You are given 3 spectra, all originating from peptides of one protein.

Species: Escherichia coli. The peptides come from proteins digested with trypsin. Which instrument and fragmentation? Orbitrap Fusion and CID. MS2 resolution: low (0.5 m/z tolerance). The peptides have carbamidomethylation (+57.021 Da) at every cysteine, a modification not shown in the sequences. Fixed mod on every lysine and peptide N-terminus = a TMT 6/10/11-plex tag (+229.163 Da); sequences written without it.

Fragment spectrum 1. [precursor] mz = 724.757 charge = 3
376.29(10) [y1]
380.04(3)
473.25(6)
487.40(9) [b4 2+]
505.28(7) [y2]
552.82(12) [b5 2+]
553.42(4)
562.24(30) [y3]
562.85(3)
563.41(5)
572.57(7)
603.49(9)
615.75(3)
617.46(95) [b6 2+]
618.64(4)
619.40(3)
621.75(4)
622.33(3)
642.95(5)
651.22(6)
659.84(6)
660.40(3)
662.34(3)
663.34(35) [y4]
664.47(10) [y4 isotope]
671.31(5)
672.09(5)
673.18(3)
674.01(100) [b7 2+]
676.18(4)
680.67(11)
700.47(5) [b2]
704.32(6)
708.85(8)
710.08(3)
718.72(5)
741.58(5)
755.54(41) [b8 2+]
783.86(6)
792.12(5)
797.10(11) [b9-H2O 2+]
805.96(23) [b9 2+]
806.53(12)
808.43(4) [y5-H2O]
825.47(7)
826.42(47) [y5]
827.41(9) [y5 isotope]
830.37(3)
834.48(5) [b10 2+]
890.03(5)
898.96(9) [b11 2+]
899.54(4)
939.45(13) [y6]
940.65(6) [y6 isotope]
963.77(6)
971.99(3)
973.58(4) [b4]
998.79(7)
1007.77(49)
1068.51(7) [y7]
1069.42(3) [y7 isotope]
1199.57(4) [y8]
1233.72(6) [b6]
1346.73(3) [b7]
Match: KISWMEIYTGEK - 99%

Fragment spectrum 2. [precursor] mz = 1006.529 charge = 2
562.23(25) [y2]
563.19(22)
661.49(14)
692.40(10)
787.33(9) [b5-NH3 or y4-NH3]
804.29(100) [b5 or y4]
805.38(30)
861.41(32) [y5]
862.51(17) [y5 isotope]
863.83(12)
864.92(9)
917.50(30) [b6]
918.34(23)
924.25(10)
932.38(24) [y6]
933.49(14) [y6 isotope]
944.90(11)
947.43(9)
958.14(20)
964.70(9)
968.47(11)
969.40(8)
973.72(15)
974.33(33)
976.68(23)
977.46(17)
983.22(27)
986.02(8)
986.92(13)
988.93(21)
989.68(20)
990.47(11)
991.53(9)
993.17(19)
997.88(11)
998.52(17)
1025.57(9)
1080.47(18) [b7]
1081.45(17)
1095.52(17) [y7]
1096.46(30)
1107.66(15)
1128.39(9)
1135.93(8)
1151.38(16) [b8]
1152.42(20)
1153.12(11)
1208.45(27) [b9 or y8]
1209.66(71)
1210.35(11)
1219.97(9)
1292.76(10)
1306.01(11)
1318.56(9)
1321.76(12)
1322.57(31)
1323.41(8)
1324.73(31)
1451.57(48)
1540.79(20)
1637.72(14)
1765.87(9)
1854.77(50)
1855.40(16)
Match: ENSEDIYAGIEWK - 99%

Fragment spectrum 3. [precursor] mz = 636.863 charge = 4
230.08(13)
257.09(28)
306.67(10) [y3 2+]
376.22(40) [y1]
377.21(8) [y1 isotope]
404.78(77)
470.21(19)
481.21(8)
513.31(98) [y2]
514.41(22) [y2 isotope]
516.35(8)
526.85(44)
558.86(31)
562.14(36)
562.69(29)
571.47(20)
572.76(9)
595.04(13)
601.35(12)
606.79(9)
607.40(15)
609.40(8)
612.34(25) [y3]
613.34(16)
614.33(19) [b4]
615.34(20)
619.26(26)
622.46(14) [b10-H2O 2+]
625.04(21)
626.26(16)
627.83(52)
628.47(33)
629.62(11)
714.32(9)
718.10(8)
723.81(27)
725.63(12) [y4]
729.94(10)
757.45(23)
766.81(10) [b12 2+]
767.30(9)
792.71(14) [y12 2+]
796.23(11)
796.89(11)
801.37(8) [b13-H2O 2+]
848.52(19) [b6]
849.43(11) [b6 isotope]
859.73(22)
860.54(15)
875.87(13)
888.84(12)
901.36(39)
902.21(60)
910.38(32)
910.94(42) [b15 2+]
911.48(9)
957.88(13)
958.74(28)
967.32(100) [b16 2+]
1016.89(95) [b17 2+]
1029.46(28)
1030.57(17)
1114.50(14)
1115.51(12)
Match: AAIEYAIANDRDSVTLVHK - 99%

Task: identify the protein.
Isocitrate dehydrogenase [NADP] (icd, P08200).

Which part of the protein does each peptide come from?
KISWMEIYTGEK (62-73), ENSEDIYAGIEWK (154-166), AAIEYAIANDRDSVTLVHK (212-230).

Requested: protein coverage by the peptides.
11% (44 of 416 residues).